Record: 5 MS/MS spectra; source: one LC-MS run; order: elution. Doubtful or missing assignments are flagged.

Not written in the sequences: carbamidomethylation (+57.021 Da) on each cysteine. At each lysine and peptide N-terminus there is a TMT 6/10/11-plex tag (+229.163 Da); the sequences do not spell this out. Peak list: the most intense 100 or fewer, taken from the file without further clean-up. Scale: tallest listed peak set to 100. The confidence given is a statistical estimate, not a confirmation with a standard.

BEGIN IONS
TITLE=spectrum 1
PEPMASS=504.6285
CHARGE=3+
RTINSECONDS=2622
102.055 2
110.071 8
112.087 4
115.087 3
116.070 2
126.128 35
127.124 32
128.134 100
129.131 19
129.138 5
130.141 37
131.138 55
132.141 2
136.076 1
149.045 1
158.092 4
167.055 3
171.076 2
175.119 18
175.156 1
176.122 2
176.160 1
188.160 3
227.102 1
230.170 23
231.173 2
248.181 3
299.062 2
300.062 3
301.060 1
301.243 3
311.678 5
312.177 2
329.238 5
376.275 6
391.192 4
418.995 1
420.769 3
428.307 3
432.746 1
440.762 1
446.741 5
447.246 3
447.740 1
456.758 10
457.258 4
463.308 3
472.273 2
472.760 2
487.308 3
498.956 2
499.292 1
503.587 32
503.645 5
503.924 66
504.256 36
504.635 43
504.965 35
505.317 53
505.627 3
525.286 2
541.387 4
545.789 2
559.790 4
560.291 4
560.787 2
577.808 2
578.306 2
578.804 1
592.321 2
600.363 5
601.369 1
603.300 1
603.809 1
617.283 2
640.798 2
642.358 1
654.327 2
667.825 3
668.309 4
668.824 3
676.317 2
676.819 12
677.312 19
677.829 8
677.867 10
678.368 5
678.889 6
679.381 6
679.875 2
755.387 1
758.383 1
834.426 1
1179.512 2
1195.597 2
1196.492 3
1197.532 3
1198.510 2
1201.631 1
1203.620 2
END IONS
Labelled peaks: 376.275 [y1], 463.308 [y2], 600.363 [y3], 834.426 [y5], 592.321 [y8²⁺], 329.238 [b1], 428.307 [b2], 541.387 [b3], 456.758 [b6²⁺], 525.286 [b7²⁺], 559.790 [b8-H2O²⁺], 301.243 [a1], 498.956 [precursor-NH3³⁺], 110.071 [Imm-H], 230.170 [intact tag], 126.128 [reporter ion], 127.124 [reporter ion], 128.134 [reporter ion], 129.131 [reporter ion], 129.138 [reporter ion], 130.141 [reporter ion], 131.138 [reporter ion], 132.141 [reporter ion 13C], 231.173 [intact tag 13C], 457.258 [b6²⁺ 13C], 499.292 [precursor-NH3³⁺ 13C], 560.291 [b8-H2O²⁺ 13C], 560.787 [b8-H2O²⁺ 13C2], 601.369 [y3 13C]
Top candidate: VVLHPDHSK, carrying a sodium ion in place of a proton (+21.982 Da) at an undetermined site (prob. 0.90)

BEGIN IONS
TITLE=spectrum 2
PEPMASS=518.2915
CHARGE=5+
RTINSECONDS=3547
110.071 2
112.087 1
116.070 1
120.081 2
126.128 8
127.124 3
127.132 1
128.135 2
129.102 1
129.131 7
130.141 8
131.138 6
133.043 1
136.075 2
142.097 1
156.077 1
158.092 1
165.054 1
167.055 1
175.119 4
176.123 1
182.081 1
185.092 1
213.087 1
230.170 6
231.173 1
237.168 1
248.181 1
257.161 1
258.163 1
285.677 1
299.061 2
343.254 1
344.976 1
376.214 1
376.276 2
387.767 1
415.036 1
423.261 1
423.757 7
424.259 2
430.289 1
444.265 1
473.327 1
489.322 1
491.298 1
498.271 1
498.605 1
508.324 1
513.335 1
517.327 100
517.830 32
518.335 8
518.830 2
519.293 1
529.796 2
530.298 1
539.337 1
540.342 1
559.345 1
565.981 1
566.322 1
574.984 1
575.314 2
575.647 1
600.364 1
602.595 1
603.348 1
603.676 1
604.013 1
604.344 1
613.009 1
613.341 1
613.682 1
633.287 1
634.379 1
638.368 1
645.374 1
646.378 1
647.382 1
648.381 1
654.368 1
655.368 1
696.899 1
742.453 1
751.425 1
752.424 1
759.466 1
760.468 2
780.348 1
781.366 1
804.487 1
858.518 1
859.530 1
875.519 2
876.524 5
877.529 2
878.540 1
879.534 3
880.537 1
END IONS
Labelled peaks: 182.081 [y1], 539.337 [y2], 654.368 [y3], 751.425 [y4], 376.214 [y4²⁺], 696.899 [y10²⁺], 423.757 [b4²⁺], 529.796 [b6²⁺], 575.314 [b12³⁺], 613.009 [b13³⁺], 110.071 [Imm-H], 112.087 [Imm-R-NH3], 120.081 [Imm-F], 136.075 [Imm-Y], 230.170 [intact tag], 126.128 [reporter ion], 127.124 [reporter ion], 127.132 [reporter ion], 128.135 [reporter ion], 129.131 [reporter ion], 130.141 [reporter ion], 131.138 [reporter ion], 231.173 [intact tag 13C], 424.259 [b4²⁺ 13C], 530.298 [b6²⁺ 13C], 540.342 [y2 13C], 575.647 [b12³⁺ 13C], 613.341 [b13³⁺ 13C], 655.368 [y3 13C], 752.424 [y4 13C]
Top candidate: SGKDPN[Deamidated]HFRPAGLPDKY (prob. 0.95)

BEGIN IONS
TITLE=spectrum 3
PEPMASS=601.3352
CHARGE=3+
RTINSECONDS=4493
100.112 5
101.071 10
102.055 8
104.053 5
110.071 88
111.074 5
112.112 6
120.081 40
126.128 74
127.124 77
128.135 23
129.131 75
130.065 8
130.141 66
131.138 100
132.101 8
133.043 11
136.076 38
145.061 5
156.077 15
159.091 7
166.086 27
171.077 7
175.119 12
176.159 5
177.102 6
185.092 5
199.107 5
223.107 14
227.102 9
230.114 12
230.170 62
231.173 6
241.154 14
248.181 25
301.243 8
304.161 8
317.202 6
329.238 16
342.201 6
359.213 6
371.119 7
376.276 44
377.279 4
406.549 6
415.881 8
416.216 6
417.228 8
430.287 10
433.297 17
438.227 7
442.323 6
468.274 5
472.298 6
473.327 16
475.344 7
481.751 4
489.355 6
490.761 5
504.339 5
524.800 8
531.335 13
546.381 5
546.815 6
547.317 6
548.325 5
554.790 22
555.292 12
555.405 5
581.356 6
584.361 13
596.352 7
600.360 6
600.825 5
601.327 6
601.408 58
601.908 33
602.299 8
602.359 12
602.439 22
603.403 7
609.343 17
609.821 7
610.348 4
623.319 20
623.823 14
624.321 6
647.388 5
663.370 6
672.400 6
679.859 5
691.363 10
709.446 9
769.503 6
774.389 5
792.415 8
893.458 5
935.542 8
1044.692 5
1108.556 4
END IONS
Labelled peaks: 132.101 [y1], 359.213 [b1], 472.298 [b2], 417.228 [b5²⁺], 490.761 [b6²⁺], 1108.556 [b7], 554.790 [b7²⁺], 623.319 [b8²⁺], 679.859 [b9²⁺], 481.751 [b6-H2O²⁺], 581.356 [a3], 101.071 [Imm-Q], 102.055 [Imm-E], 110.071 [Imm-H], 120.081 [Imm-F], 230.170 [intact tag], 126.128 [reporter ion], 127.124 [reporter ion], 128.135 [reporter ion], 129.131 [reporter ion], 130.141 [reporter ion], 131.138 [reporter ion], 111.074 [Imm-H 13C], 231.173 [intact tag 13C], 555.292 [b7²⁺ 13C], 623.823 [b8²⁺ 13C], 624.321 [b8²⁺ 13C2]
Top candidate: EIHHSFQHLLQAL (prob. 0.55) or none of these (prob. 0.45)

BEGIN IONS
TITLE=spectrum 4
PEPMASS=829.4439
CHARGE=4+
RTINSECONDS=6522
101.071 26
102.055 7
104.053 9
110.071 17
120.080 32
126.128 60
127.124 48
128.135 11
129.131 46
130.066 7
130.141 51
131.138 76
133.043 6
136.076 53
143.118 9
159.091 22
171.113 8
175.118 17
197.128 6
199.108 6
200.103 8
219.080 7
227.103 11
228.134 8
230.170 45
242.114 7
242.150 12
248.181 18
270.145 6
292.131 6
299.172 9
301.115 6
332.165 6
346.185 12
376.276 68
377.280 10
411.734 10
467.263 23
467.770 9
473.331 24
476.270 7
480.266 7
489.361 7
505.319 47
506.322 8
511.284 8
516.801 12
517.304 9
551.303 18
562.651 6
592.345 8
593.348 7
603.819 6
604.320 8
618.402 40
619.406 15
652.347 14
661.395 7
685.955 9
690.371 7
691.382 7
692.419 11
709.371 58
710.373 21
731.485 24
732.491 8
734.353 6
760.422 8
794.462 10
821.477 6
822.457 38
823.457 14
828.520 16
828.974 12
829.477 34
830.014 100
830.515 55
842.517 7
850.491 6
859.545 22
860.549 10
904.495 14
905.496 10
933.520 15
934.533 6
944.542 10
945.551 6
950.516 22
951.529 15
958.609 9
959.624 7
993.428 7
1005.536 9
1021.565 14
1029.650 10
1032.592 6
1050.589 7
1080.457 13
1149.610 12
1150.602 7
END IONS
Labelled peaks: 376.276 [y1], 505.319 [y2], 618.402 [y3], 731.485 [y4], 859.545 [y5], 958.609 [y6], 1029.650 [y7], 480.266 [b2], 551.303 [b3], 652.347 [b4], 709.371 [b5], 822.457 [b6], 950.516 [b7], 1149.610 [b9], 842.517 [y5-NH3], 794.462 [a6], 299.172 [internal GIQ], 301.115 [internal NDA], 332.165 [internal LM[Oxidation]A], 101.071 [Imm-Q], 102.055 [Imm-E], 104.053 [Imm-M], 136.076 [Imm-Y], 230.170 [intact tag], 126.128 [reporter ion], 127.124 [reporter ion], 128.135 [reporter ion], 129.131 [reporter ion], 130.141 [reporter ion], 131.138 [reporter ion], 377.280 [y1 13C], 506.322 [y2 13C], 619.406 [y3 13C], 710.373 [b5 13C], 732.491 [y4 13C], 823.457 [b6 13C], 860.549 [y5 13C]
Top candidate: SYATGIQAQGGTNINDAMLM[Oxidation]AVQLLEK as its M+3 isotope (prob. 0.55) or SYATGIQAQGGTNINDAM[Oxidation]LMAVQLLEK as its M+3 isotope (prob. 0.40)
These differ only in where the modification sits.

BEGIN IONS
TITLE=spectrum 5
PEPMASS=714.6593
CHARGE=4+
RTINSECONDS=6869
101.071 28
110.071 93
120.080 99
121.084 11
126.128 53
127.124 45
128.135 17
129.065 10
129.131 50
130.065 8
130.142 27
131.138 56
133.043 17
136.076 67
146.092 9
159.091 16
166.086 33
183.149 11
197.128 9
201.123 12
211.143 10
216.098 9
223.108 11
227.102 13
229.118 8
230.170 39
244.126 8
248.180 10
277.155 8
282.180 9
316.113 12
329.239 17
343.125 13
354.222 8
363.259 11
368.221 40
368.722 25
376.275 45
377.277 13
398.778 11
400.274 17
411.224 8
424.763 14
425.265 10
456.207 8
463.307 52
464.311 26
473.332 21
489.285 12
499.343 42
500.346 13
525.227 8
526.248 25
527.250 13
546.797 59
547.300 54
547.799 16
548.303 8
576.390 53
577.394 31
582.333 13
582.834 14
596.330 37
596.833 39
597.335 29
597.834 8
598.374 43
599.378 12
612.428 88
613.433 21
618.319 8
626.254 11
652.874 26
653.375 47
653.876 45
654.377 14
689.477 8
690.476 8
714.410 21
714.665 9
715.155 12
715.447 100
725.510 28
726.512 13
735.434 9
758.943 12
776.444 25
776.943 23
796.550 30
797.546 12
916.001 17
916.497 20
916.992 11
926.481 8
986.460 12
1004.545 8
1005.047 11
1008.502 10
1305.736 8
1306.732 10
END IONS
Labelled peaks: 376.275 [y1], 463.307 [y2], 576.390 [y3], 689.477 [y4], 776.444 [y12²⁺], 1004.545 [y16²⁺], 329.239 [b1], 598.374 [b4], 735.434 [b5], 368.221 [b5²⁺], 424.763 [b6²⁺], 489.285 [b7²⁺], 546.797 [b8²⁺], 596.330 [b9²⁺], 652.874 [b10²⁺], 926.481 [b15²⁺], 499.343 [a3], 282.180 [internal PLA], 110.071 [Imm-H], 230.170 [intact tag], 126.128 [reporter ion], 127.124 [reporter ion], 128.135 [reporter ion], 129.131 [reporter ion], 130.142 [reporter ion], 131.138 [reporter ion], 368.722 [b5²⁺ 13C], 377.277 [y1 13C], 425.265 [b6²⁺ 13C], 464.311 [y2 13C], 500.346 [a3 13C], 547.300 [b8²⁺ 13C], 547.799 [b8²⁺ 13C2], 548.303 [b8²⁺ 13C3], 577.394 [y3 13C], 596.833 [b9²⁺ 13C], 597.335 [b9²⁺ 13C2], 597.834 [b9²⁺ 13C3], 599.378 [b4 13C], 776.943 [y12²⁺ 13C], 1005.047 [y16²⁺ 13C]
Top candidate: VPTAHLEDVLPLAEDITTILSK, carrying a sodium ion in place of a proton (+21.982 Da) at an undetermined site (prob. 0.90)

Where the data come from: Sample: Bos taurus. The study asked whether the serum proteome of dairy cows reveals biomarkers of retained placenta. Serum collected 12-24 h after calving from 9 cows with retained placenta and 6 with physiologic puerperium was compared by TMT-labelled LC-MS/MS, with each run holding five samples plus a pooled internal standard. Recorded for this sample: material: serum; time: 12-24 h after calving; mixed groups: retained placenta and physiologic puerperium samples plus pooled internal standard. Proteins were cut into peptides with trypsin. Instrument of acquisition: Q Exactive.